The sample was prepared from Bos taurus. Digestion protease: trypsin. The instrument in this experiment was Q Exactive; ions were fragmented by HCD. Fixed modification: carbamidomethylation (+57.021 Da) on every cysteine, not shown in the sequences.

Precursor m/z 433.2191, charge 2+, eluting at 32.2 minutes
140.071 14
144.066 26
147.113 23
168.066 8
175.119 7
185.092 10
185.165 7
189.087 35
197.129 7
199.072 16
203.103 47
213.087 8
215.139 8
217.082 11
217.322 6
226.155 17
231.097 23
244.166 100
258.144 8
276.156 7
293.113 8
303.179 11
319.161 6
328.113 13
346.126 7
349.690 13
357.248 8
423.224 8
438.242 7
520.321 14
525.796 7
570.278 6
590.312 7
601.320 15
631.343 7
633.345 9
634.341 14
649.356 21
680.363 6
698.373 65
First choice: DTEYIPK (almost certain, 99%)
Mods: none
Elemental formula: C39H60N8O14
Precursor error: +0.9 ppm
Bonds covered: 5 of 6
Protein match: Serine/threonine kinase 31 (STK31, A0AAA9TTV1)
Protein's organism: Bos taurus
Residues the ladder does not order: D1-T2
Fragment matches: 147.11 (y1), 189.09 (a2), 199.07 (b2-H2O), 217.08 (b2), 226.16 (y2-H2O), 244.17 (y2), 328.11 (b3-H2O), 346.13 (b3), 357.25 (y3), 631.34 (y5-H2O), 649.36 (y5)